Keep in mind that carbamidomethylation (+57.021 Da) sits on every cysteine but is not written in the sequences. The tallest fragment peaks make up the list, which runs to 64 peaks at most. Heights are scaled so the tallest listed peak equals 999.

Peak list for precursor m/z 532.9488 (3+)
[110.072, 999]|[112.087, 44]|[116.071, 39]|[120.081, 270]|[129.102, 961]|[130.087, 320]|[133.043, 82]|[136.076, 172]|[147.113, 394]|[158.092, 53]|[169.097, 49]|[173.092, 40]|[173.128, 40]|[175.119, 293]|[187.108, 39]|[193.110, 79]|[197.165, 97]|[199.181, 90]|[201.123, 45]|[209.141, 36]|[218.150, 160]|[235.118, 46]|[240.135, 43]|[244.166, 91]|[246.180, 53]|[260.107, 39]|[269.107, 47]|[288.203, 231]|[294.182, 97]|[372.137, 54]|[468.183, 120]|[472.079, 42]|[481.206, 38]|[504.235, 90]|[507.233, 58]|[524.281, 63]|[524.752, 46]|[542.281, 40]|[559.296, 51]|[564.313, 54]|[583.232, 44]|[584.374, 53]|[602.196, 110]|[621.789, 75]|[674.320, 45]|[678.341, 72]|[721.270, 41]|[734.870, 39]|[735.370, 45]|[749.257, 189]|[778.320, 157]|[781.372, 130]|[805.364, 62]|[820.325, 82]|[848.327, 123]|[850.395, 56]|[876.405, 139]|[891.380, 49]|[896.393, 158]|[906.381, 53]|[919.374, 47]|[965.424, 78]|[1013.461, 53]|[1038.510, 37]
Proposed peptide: KLLTGAHAMDQHFK
Probability: 0.99
Modified residues: none
Matched intensity: 50%
Cleavages seen: 10 of 13
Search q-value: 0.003
Protein: Glucose-6-phosphate isomerase (M513_06373, A0A085M671)
Residues: 445-458
Species: Trichuris suis
Residues the ladder does not order: T4-A6, Q11-H12
Peak annotations: immonium H 110.072 | immonium F 120.081 | y(1)-H2O 129.102 | y(1)-NH3 130.087 | y(1) 147.113 | y(2) 294.182 | y(8)^2+ 507.233 | y(4)-NH3 542.281 | y(4) 559.296 | b(6) 584.374 | y(11)^2+ 621.789 | y(5) 674.320 | y(12)^2+ 678.341 | y(13)^2+ 734.870 | y(13)^2+ isotope 735.370 | y(6) 805.364 | y(7) 876.405 | y(8) 1013.461

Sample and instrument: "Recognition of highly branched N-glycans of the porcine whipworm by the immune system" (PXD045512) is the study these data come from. The sample originates from Trichuris suis. The study characterises N-glycans of the porcine whipworm Trichuris suis and tests their recognition by lectins, C-reactive protein and infected pig sera using a natural glycan microarray. The deposited LC-MS/MS run is a proteomic identification of a selected SDS-PAGE gel band from worm material. Protein digestion was performed with trypsin. The experiment used Q Exactive as its mass spectrometer.